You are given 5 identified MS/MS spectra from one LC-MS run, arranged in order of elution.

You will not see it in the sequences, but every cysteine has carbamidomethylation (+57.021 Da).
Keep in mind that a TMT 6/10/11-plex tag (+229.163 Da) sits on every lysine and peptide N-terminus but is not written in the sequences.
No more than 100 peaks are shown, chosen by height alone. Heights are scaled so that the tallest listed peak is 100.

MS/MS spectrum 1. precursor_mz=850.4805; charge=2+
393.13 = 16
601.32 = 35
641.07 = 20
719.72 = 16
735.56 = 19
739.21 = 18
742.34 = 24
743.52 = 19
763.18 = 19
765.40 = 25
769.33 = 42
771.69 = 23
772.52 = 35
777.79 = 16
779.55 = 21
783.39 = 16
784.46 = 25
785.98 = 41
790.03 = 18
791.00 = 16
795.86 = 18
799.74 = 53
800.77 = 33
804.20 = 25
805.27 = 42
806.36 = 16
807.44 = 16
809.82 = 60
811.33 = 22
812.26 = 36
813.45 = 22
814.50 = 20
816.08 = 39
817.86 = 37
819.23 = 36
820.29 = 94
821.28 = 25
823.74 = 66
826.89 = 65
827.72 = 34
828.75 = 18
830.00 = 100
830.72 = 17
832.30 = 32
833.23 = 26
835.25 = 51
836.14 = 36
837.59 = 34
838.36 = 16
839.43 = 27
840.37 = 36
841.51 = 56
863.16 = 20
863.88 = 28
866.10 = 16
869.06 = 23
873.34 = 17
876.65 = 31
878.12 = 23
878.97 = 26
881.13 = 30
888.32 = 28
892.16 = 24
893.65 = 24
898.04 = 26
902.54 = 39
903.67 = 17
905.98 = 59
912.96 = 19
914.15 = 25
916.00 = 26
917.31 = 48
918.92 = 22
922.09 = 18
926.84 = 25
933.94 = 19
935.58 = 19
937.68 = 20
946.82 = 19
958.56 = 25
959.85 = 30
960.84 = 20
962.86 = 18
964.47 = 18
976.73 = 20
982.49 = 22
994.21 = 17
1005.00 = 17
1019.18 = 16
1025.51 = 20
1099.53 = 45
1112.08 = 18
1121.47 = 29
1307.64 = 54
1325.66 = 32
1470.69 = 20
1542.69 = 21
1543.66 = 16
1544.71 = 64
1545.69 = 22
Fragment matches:
mz,ion
841.51,p-H2O++
1307.64,y(8)
1099.53,b(4)
601.32,y(5)
1325.66,b(6)
1121.47,y(7)
958.56,y(6)
742.34,b(3)
393.13,b(1)
Candidates, best first:
1. YWYKPEISR, probability 0.90
Modifications: only the fixed ones; Share of listed intensity explained: 11%; Neutral mass: 1698.946 Da; Residues whose order the peaks leave open: P5-E6, I7-R9

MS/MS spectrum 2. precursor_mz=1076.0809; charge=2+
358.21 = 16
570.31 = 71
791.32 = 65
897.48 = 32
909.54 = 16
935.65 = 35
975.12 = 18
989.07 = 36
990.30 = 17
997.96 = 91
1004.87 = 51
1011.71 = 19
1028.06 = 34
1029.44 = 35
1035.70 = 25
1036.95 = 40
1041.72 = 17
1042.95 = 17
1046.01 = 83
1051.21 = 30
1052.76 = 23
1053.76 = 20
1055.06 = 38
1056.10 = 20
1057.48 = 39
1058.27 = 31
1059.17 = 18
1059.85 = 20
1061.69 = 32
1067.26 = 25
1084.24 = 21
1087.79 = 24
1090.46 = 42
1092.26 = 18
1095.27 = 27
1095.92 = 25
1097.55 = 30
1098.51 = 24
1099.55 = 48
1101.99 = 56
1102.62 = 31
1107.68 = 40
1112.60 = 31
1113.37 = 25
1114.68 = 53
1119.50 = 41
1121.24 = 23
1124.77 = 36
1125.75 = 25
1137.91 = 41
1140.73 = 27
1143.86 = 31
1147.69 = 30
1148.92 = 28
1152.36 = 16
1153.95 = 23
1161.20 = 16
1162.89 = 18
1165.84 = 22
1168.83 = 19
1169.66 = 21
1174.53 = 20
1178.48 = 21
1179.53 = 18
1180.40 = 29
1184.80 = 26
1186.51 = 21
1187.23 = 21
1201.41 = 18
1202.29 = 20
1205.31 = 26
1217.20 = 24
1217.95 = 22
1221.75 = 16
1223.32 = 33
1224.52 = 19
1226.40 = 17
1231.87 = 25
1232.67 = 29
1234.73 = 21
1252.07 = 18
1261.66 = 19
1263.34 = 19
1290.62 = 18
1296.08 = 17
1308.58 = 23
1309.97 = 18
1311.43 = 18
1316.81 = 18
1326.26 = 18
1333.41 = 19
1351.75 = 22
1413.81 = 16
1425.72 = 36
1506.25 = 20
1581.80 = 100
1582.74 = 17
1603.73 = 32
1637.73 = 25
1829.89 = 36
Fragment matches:
mz,ion
1581.80,y(14)
570.31,b(3)
791.32,y(14)++
1829.89,b(15)
989.07,b(16)++
897.48,y(16)++
1603.73,b(13)
1067.26,p-H2O++
1087.79,y(10)
1234.73,y(11) or b(9)
1582.74,y(14) isotope
358.21,b(1)
Candidates, best first:
1. QPDFISFGLVGGRPEFR, probability 0.90
Modifications: only the fixed ones; Share of listed intensity explained: 17%; Neutral mass: 2150.147 Da; Residues whose order the peaks leave open: P2-D3, F4-F7, G8-R13, P14-E15

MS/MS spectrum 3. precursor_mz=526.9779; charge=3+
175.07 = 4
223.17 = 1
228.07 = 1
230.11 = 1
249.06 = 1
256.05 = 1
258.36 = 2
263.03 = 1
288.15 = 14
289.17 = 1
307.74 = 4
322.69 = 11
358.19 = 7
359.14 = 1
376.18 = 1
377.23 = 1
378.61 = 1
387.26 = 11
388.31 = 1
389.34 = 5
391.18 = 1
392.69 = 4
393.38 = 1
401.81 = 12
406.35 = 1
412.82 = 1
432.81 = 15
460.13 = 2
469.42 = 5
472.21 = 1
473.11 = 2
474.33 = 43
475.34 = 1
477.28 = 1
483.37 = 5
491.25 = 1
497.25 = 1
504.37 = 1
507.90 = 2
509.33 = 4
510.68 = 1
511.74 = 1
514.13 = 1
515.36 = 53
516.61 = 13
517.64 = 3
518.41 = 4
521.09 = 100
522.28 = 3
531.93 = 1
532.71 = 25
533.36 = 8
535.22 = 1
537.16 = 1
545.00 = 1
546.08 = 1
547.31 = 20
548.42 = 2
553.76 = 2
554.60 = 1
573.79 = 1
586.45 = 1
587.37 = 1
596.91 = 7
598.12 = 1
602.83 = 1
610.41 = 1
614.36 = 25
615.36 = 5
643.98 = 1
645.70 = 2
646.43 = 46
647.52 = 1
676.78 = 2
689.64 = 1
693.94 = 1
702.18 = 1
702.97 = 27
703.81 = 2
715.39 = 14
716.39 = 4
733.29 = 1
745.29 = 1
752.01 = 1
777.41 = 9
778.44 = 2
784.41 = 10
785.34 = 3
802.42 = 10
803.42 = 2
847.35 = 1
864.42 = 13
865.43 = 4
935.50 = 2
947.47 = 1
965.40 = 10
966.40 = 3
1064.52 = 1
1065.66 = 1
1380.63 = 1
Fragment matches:
mz,ion
521.09,p-H2O+++
515.36,y(4)
646.43,b(10)++
474.33,b(7)-H2O++
702.97,b(11)++
614.36,y(5)
532.71,b(8)++
547.31,b(3)
432.81,y(7)++
288.15,y(2)
715.39,b(5)
864.42,y(7)
401.81,b(6)++
387.26,y(3)
322.69,b(4)++
965.40,b(7)
784.41,b(6)-H2O
802.42,b(6)
777.41,y(6)
596.91,b(9)++
358.19,b(5)++
389.34,y(6)++
615.36,y(5) isotope
483.37,b(7)++
307.74,y(5)++
392.69,b(6)-H2O++
716.39,b(5) isotope
175.07,y(1)
865.43,y(7) isotope
966.40,b(7) isotope
785.34,b(6)-H2O isotope
778.44,y(6) isotope
548.42,b(3) isotope
803.42,b(6) isotope
388.31,y(3) isotope
Candidates, best first:
1. GLFPASYVQVIR, probability 0.99
Modifications: only the fixed ones; Share of listed intensity explained: 85%; Neutral mass: 1577.912 Da; Residues whose order the peaks leave open: G1-F3

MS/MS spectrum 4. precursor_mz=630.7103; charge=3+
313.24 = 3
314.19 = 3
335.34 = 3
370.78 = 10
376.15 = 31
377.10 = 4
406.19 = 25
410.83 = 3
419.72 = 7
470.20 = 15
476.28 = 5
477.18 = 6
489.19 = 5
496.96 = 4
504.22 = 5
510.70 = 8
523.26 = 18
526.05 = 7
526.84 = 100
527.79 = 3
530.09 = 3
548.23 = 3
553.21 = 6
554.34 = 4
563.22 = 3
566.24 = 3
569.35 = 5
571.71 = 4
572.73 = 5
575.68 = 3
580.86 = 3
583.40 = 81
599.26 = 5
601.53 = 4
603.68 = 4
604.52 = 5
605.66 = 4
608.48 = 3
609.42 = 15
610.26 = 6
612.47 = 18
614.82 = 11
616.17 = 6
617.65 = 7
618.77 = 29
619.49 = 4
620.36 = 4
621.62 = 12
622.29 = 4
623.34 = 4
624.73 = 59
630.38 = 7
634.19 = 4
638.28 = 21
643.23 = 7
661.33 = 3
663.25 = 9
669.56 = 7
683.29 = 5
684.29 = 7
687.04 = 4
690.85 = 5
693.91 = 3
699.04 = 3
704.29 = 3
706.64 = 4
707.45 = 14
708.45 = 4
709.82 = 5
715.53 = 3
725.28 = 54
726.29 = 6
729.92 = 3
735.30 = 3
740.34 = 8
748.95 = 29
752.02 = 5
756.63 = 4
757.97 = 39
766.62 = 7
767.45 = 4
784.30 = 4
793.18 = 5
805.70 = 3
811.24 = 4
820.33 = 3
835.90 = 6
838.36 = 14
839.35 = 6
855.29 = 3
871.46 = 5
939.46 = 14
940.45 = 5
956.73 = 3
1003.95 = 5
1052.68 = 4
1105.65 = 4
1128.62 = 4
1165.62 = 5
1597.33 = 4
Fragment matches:
mz,ion
526.84,b(8)++
583.40,b(9)++
624.73,p-H2O+++
725.28,y(4)
757.97,b(12)++
376.15,y(1)
748.95,b(12)-H2O++
406.19,b(6)++
638.28,y(3)
523.26,y(2)
470.20,b(7)++
939.46,b(7)
838.36,y(5)
370.78,b(5)++
740.34,b(5)
684.29,b(11)++
726.29,y(4) isotope
839.35,y(5) isotope
476.28,y(6)++
1165.62,b(9)
940.45,b(7) isotope
1052.68,b(8)
377.10,y(1) isotope
820.33,y(5)-H2O
Candidates, best first:
1. VQVLAAQLLSDM(+15.99)K, probability 0.99
Modifications: oxidation on M12; Share of listed intensity explained: 58%; Neutral mass: 1889.109 Da; Residues whose order the peaks leave open: V1-A5

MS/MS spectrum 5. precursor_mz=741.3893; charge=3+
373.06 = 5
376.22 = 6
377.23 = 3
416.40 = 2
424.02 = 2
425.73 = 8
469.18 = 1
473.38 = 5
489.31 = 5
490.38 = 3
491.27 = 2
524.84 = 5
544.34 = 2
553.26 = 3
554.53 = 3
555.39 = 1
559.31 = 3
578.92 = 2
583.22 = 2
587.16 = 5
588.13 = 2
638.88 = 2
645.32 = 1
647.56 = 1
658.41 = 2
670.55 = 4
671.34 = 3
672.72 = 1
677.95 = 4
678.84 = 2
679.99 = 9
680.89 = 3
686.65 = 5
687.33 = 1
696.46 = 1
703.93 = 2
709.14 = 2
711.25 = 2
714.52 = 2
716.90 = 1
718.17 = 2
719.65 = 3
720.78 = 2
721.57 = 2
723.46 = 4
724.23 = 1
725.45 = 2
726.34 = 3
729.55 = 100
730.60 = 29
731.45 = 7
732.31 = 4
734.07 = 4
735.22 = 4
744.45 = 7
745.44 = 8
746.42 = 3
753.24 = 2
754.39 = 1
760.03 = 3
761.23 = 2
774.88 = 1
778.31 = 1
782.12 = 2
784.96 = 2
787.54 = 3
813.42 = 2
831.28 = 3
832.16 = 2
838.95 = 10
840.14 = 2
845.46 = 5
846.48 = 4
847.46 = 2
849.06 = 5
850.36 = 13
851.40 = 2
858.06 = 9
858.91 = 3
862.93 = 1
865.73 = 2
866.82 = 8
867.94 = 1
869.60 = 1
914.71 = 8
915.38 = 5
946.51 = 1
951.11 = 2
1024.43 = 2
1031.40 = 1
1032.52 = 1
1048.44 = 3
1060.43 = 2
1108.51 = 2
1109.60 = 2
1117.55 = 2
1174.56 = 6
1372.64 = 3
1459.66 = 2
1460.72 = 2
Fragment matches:
mz,ion
850.36,y(7)
425.73,y(7)++
1174.56,b(9)
524.84,y(9)++
1048.44,y(9)
1372.64,b(11)
553.26,y(10)++
1060.43,b(7)
813.42,b(5)-H2O
951.11,b(16)++
851.40,y(7) isotope
Candidates, best first:
1. QVFNLDNGGPTPGLNFFR, probability 0.90
Modifications: only the fixed ones; Share of listed intensity explained: 11%; Neutral mass: 2221.146 Da; Residues whose order the peaks leave open: Q1-N7, P10-T11, P12-F16, F17-R18

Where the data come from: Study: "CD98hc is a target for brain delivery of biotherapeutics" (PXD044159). In terms of species, the sample is from Homo sapiens. Digestion: trypsin. Spectra were acquired by CID fragmentation; the instrument was Orbitrap Fusion. Fragments were measured at unit resolution, so match them within 0.5 m/z.